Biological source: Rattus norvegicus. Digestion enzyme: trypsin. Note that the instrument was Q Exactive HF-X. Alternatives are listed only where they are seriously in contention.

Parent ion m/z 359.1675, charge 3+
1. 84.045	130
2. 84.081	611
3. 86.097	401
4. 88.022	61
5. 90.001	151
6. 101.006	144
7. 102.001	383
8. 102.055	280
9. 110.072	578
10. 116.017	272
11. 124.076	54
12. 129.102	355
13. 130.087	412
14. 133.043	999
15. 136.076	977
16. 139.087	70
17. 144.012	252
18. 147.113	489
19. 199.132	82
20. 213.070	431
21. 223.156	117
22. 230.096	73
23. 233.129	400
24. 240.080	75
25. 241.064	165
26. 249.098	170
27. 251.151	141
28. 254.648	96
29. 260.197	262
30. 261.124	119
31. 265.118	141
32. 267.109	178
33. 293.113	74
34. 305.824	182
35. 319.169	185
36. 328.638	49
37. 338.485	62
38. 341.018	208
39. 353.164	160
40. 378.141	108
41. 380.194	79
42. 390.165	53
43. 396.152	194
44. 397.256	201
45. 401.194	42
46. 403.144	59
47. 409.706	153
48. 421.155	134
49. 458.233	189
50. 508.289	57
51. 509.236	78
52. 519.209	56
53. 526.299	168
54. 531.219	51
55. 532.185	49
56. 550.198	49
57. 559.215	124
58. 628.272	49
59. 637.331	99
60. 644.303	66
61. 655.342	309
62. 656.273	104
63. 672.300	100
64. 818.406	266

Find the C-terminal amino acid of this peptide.
That is lysine (K).

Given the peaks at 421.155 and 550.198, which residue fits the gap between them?
The gap equals 129.043 and corresponds to glutamate (E), which has a residue mass of 129.043.

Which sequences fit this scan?
1. C(+57.02)PYEEHIK (prob. 99%)

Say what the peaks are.
147.113 (y(1)) | 260.197 (y(2)) | 397.256 (y(3)) | 199.132 (y(3)++) | 526.299 (y(4)) | 655.342 (y(5)) | 818.406 (y(6)) | 409.706 (y(6)++) | 458.233 (y(7)++) | 305.824 (y(7)+++) | 421.155 (b(3)) | 550.198 (b(4)) | 129.102 (y(1)-H2O) | 130.087 (y(1)-NH3) | 508.289 (y(4)-H2O) | 254.648 (y(4)-H2O++) | 637.331 (y(5)-H2O) | 319.169 (y(5)-H2O++) | 401.194 (y(6)-NH3++) | 240.080 (b(2)-H2O) | 403.144 (b(3)-H2O) | 532.185 (b(4)-H2O) | 133.043 (a(1)) | 230.096 (a(2)) | 353.164 (parent-H2O+++) | 223.156 (int. HI-CO) | 233.129 (int. PY-CO) | 249.098 (int. EH-H2O) | 251.151 (int. HI) | 261.124 (int. PY) | 265.118 (int. YE-CO) | 267.109 (int. EH) | 293.113 (int. YE) | 378.141 (int. EEH-H2O) | 380.194 (int. EHI) | 390.165 (int. PYE) | 396.152 (int. EEH) | 509.236 (int. EEHI) | 519.209 (int. PYEE) | 559.215 (int. YEEH) | 656.273 (int. PYEEH) | 84.045 (Imm-E-H2O) | 84.081 (Imm-K-NH3) | 86.097 (Imm-L/I) | 102.055 (Imm-E) | 110.072 (Imm-H) | 136.076 (Imm-Y)